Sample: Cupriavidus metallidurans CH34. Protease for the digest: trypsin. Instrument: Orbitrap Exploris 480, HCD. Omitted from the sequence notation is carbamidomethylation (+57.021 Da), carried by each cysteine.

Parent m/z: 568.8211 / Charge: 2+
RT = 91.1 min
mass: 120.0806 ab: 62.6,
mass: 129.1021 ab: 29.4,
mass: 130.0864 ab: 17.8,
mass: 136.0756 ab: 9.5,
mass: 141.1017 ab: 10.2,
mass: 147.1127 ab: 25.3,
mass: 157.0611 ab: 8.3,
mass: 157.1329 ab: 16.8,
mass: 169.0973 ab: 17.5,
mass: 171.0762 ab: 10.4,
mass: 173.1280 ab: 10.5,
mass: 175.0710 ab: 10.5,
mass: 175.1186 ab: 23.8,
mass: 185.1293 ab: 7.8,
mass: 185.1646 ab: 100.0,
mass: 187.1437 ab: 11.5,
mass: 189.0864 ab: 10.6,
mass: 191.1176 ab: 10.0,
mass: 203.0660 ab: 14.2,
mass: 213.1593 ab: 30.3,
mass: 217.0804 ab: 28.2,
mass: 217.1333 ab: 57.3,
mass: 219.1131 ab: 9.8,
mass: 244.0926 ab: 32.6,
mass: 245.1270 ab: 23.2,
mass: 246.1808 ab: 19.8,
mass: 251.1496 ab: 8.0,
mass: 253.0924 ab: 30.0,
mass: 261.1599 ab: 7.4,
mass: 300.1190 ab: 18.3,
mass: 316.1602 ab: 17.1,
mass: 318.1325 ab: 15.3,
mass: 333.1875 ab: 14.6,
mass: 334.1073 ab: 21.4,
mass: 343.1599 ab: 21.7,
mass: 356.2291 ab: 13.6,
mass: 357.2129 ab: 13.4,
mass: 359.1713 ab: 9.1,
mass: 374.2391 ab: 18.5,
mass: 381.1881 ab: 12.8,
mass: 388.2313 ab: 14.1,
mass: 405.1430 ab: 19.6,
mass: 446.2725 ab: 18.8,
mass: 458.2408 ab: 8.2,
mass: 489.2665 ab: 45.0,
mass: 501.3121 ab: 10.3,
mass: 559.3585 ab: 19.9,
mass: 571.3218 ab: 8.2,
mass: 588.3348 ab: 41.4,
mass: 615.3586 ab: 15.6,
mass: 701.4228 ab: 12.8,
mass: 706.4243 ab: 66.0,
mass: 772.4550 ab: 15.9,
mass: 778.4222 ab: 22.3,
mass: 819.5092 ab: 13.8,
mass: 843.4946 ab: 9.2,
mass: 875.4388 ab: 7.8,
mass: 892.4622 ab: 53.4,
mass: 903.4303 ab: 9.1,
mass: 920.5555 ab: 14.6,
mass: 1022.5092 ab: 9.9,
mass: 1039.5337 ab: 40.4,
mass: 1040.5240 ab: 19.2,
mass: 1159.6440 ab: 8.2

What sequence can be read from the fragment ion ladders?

Precursor at m/z 568.8211 and 2+, hence neutral mass 1135.628 Da.

y ladder (C-terminus first), start = water + proton (19.018):
y1 175.1186: +156.1008 = R
y3 333.1875: +158.0689 = possibly A + S, or G + T (order not shown)
y4 446.2725: +113.0850 = L/I
y5 559.3585: +113.0860 = L/I
y6 706.4243: +147.0658 = F
y7 819.5092: +113.0849 = L/I
y8 920.5555: +101.0463 = T
Delta (MH+ - last y): 216.08 = possibly D + T, or E + S (order not shown)

Stepping through the b ions from the N-terminus, beginning from a proton (1.007):
b2 217.0804: +216.0731 = possibly D + T, or E + S (order not shown)
b3 318.1325: +101.0521 = T

Together the steps give [216.0731 Da]TLFLL[158.0689 Da]R, with each open stretch written as its mass. L = Leu or Ile.

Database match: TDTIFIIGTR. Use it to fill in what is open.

- TD: calculated 216.075, observed 216.0731
- GT: calculated 158.069, observed 158.0689
Whole peptide: calculated 1135.624 Da, measured 1135.628.

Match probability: 0.99
Annotation: 120.0806 = imm F, 175.1186 = y1, 189.0864 = a2, 217.0804 = b2, 300.1190 = b3-H2O, 316.1602 = y3-NH3, 318.1325 = b3, 333.1875 = y3, 446.2725 = y4, 559.3585 = y5, 706.4243 = y6, 819.5092 = y7, 920.5555 = y8